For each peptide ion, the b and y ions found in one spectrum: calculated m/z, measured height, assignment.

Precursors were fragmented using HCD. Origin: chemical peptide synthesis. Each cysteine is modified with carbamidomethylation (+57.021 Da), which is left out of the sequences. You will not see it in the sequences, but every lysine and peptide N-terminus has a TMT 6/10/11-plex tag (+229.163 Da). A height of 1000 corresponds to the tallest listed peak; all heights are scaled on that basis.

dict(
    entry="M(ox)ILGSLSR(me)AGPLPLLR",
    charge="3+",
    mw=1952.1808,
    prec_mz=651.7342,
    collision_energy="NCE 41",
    mz=[175.119, 288.203, 377.206, 401.287, 490.290, 498.340, 503.830, 547.346, 603.374, 603.888, 623.363, 647.404, 660.395, 675.914, 708.477, 728.431, 732.456, 747.427, 765.498, 788.998, 833.500, 836.535, 1093.684],
    intensity=[1000, 50, 80, 30, 80, 310, 60, 60, 60, 90, 130, 60, 70, 160, 200, 140, 220, 90, 430, 260, 40, 560, 20],
    annotation=["y1", "y2", "b1", "y3", "b2", "y4", "y9++", "y10++", "b3", "y11++", "b10++", "y12++", "b4", "y13++", "y6", "b12++", "y14++", "b5", "y7", "y15++", "b14++", "y8", "y10"]
)

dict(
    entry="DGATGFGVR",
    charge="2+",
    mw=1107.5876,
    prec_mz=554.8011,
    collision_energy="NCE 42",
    mz=[175.119, 274.187, 331.209, 345.197, 402.219, 473.256, 478.277, 535.299, 574.303, 631.325, 636.346, 707.383, 764.405, 778.393, 835.415],
    intensity=[1000, 50, 70, 340, 130, 220, 50, 110, 180, 640, 80, 50, 710, 200, 460],
    annotation=["y1", "y2", "y3", "b1", "b2", "b3", "y4", "y5", "b4", "b5", "y6", "y7", "y8", "b6", "b7"]
)

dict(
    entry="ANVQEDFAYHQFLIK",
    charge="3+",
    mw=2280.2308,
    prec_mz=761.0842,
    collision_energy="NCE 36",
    mz=[301.207, 376.276, 415.250, 489.360, 507.819, 514.319, 589.350, 602.444, 642.377, 702.841, 749.512, 766.870, 771.420, 840.404, 877.571, 886.447, 896.946, 1014.630, 1033.515, 1104.552, 1177.693, 1267.616],
    intensity=[120, 1000, 240, 640, 130, 270, 10, 470, 270, 80, 580, 130, 120, 40, 290, 580, 20, 80, 180, 310, 20, 140],
    annotation=["b1", "y1", "b2", "y2", "y6++", "b3", "y7++", "y3", "b4", "b10++", "y4", "b11++", "b5", "b12++", "y5", "b6", "b13++", "y6", "b7", "b8", "y7", "b9"]
)

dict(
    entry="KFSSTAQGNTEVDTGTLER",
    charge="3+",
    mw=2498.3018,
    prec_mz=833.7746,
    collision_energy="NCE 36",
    mz=[175.119, 294.218, 304.162, 367.752, 411.268, 417.246, 454.784, 505.308, 540.826, 575.315, 587.428, 604.856, 633.366, 676.362, 690.388, 740.912, 791.389, 805.433, 821.529, 854.967, 890.458, 908.561, 912.481, 1009.608, 1019.500, 1080.645, 1120.548, 1163.102, 1208.704, 1234.591, 1291.612, 1419.671],
    intensity=[580, 70, 70, 60, 140, 40, 210, 560, 650, 120, 80, 550, 360, 1000, 490, 210, 520, 400, 60, 100, 480, 60, 240, 120, 280, 200, 360, 100, 140, 140, 400, 100],
    annotation=["y1", "b1++", "y2", "b2++", "b3++", "y3", "b4++", "b5++", "b6++", "y5", "b1", "b7++", "b8++", "y6", "b9++", "b10++", "y7", "b11++", "b3", "b12++", "y8", "b4", "b13++", "b5", "y9", "b6", "y10", "b18++", "b7", "y11", "y12", "y13"]
)

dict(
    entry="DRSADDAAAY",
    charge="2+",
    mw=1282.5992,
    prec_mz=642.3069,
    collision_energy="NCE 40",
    mz=[182.081, 253.118, 345.197, 387.701, 445.214, 480.733, 501.298, 516.251, 551.770, 774.394, 889.421, 960.458, 1031.495, 1102.533],
    intensity=[260, 100, 30, 260, 1000, 330, 10, 260, 70, 50, 170, 80, 50, 10],
    annotation=["y1", "y2", "b1", "b5++", "b6++", "b7++", "b2", "b8++", "b9++", "b5", "b6", "b7", "b8", "b9"]
)

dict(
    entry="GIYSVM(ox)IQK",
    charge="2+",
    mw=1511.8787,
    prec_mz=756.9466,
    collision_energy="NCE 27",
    mz=[287.192, 376.276, 400.276, 504.334, 557.312, 563.339, 617.418, 650.371, 749.440, 764.454, 863.522, 896.475, 950.554, 1009.559, 1113.618, 1137.618, 1226.702],
    intensity=[300, 700, 960, 550, 30, 470, 280, 330, 1000, 260, 90, 130, 160, 130, 230, 80, 20],
    annotation=["b1", "y1", "b2", "y2", "y7++", "b3", "y3", "b4", "b5", "y4", "y5", "b6", "y6", "b7", "y7", "b8", "y8"]
)

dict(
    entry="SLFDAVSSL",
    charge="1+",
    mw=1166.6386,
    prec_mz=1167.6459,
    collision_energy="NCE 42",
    mz=[317.202, 430.286, 577.355, 692.382, 763.419, 862.487],
    intensity=[640, 290, 120, 1000, 140, 20],
    annotation=["b1", "b2", "b3", "b4", "b5", "b6"]
)

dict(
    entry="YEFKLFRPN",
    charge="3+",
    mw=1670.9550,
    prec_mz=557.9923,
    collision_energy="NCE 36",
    mz=[133.061, 230.114, 386.215, 393.234, 513.805, 522.276, 533.283, 570.347, 575.850, 640.372, 643.881, 646.367, 669.345],
    intensity=[40, 565, 71, 162, 1000, 333, 101, 838, 252, 192, 657, 111, 71],
    annotation=["y1", "y2", "y3", "b1", "b4++", "b2", "y4", "b5++", "y7++", "y8++", "b6++", "y5", "b3"]
)

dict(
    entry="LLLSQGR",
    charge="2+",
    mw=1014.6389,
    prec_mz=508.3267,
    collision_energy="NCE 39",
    mz=[175.119, 232.140, 343.254, 360.199, 447.231, 456.338, 560.315, 569.422, 656.454, 673.399, 784.513],
    intensity=[550, 120, 730, 70, 290, 1000, 360, 840, 450, 670, 220],
    annotation=["y1", "y2", "b1", "y3", "y4", "b2", "y5", "b3", "b4", "y6", "b5"]
)

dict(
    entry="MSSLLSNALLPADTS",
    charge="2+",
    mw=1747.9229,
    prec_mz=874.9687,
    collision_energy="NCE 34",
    mz=[207.098, 322.124, 361.211, 393.162, 448.243, 490.214, 535.275, 603.298, 648.359, 761.443, 848.475, 962.518, 1033.555, 1146.639, 1259.723],
    intensity=[30, 30, 30, 20, 20, 1000, 40, 110, 160, 210, 90, 120, 410, 550, 460],
    annotation=["y2", "y3", "b1", "y4", "b2", "y5", "b3", "y6", "b4", "b5", "b6", "b7", "b8", "b9", "b10"]
)

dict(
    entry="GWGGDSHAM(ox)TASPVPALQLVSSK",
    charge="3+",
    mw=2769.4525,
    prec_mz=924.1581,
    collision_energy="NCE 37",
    mz=[287.192, 376.276, 463.308, 463.720, 473.271, 499.238, 550.340, 572.756, 586.366, 623.280, 649.408, 658.798, 702.341, 750.841, 762.492, 789.373, 800.375, 884.420, 890.551, 926.432, 997.469, 1003.635, 1074.672, 1171.725, 1367.846, 1403.621, 1454.878],
    intensity=[60, 410, 380, 640, 50, 800, 1000, 750, 130, 360, 740, 280, 920, 130, 530, 390, 230, 60, 370, 290, 210, 190, 100, 920, 160, 50, 60],
    annotation=["b1", "y1", "y2", "b7++", "b2", "b8++", "y3", "b9++", "y9++", "b10++", "y4", "b11++", "b5", "b13++", "y5", "b6", "b14++", "b16++", "y6", "b7", "b8", "y7", "y8", "y9", "y11", "b12", "y12"]
)

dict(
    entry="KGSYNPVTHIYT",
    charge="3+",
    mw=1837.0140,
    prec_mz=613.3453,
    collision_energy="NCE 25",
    mz=[283.129, 396.213, 504.798, 533.272, 553.324, 602.858, 634.320, 653.382, 721.911, 778.453],
    intensity=[172, 69, 207, 103, 69, 414, 34, 1000, 758, 172],
    annotation=["y2", "y3", "b5++", "y4", "b6++", "b7++", "y5", "b8++", "b9++", "b10++"]
)

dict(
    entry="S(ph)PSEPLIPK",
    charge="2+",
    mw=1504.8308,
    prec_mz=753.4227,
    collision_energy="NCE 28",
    mz=[376.276, 397.169, 473.328, 581.253, 586.413, 710.296, 796.549, 920.433, 925.592, 1012.624, 1033.517, 1109.677],
    intensity=[50, 550, 1000, 20, 80, 240, 340, 50, 30, 10, 180, 260],
    annotation=["y1", "b1", "y2", "b3", "y3", "b4", "y5", "b6", "y6", "y7", "b7", "y8"]
)

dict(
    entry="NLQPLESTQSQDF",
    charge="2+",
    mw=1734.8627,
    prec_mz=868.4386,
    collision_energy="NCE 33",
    mz=[166.086, 281.113, 344.213, 457.297, 496.204, 585.356, 682.409, 795.493, 924.535, 1011.567, 1112.615, 1240.673],
    intensity=[70, 70, 100, 210, 20, 1000, 40, 210, 320, 130, 110, 110],
    annotation=["y1", "y2", "b1", "b2", "y4", "b3", "b4", "b5", "b6", "b7", "b8", "b9"]
)